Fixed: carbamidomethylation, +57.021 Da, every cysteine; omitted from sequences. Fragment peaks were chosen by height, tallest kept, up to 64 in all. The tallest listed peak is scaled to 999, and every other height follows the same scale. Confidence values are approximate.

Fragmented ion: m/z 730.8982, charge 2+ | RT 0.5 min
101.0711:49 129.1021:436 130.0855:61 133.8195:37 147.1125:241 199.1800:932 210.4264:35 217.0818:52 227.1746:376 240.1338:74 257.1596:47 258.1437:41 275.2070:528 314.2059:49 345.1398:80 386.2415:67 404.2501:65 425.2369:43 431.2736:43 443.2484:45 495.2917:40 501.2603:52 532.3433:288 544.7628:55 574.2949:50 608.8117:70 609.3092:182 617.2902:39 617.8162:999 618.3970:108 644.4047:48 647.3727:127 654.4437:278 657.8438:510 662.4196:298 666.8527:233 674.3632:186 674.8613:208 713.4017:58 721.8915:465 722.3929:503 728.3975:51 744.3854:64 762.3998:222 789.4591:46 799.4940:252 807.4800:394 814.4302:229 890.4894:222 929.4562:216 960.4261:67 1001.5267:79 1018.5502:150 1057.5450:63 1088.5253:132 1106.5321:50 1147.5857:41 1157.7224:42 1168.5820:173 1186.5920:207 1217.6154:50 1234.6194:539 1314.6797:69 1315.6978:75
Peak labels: 617.8162 y10++, 199.1800 a2, 1234.6194 y10, 275.2070 y2, 657.8438 b11++, 722.3929 parent-NH3++, 721.8915 parent-H2O++, 129.1021 y1-H2O, 227.1746 b2, 532.3433 y4, 147.1125 y1, 814.4302 b7, 762.3998 y6, 890.4894 y7, 929.4562 b8, 674.8613 y11++ iso1, 1186.5920 b10, 674.3632 y11++, 609.3092 y10-NH3++, 1168.5820 b10-H2O, 1018.5502 y8, 647.3727 y5, 345.1398 SEQ internal, 1001.5267 y8-NH3, 240.1338 KE-H2O internal, 608.8117 y10-H2O++, 1314.6797 b11, 386.2415 y3-H2O, 404.2501 y3, 744.3854 y6-H2O, 1057.5450 b9, 130.0855 y1-NH3, 217.0818 SE internal, 501.2603 y8-NH3++, 1217.6154 y10-NH3, 574.2949 y9++, 314.2059 b3, 101.0711 imm(Q), 257.1596 QK internal, 443.2484 b4, 425.2369 b4-H2O, 258.1437 KE internal, 1147.5857 y9
Ranked matches:
1. LISEQKDDKEKK, 0.99
Mods: none
Molecular formula: C62H109N17O23
Calculated mass: 1459.7882 Da
Mass error: -4.4 ppm
Explained intensity: 79%
Cleavages seen: 11 of 11
Measured neutral mass: 1459.782 Da

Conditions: organism=Homo sapiens. Conditions of this sample: extract: whole proteome; method: triplex SILAC (light/medium/heavy), basic reversed-phase fractionation, Q Exactive; silac mix: light lenalidomide 1 uM, medium lenalidomide 10 uM, heavy DMSO; fraction: 10. Peptides were produced with trypsin as the protease. The spectra were recorded with HCD fragmentation.